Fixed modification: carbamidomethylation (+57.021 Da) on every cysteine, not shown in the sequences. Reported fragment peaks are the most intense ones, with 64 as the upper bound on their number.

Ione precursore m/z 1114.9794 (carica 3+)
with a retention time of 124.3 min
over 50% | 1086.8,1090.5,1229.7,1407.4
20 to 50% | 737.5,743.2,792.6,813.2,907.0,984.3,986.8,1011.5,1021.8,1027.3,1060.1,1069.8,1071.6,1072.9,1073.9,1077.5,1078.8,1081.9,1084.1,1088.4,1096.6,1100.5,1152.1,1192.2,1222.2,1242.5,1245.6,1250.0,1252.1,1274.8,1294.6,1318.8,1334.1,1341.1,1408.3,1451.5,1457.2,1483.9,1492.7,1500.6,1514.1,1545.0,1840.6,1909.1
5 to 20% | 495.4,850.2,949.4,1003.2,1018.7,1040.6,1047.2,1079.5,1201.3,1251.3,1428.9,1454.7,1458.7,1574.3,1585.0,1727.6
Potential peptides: {"ALDFTQWLMVLKISLPVIGLDELLKFIAR": "fairly high, 90%"}
Modifications: none; Molecular formula: C160H260N36O39S; Matched intensity: 15%; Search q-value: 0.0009; Measured neutral mass: 3341.916 Da
Fragment annotation: y_8++ 495.4, y_14++ 792.6, y_17++ 949.4, y_19++ 1069.8, b_9-H2O 1088.4, b_22++ 1242.5, y_11 1274.8, b_11 1318.8, b_26-H2O++ 1483.9, b_26++ 1492.7, b_28++ 1585.0

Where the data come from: Cleaved with trypsin. The peptide ions were fragmented by CID. Expect fragment mass errors of up to 0.5 m/z.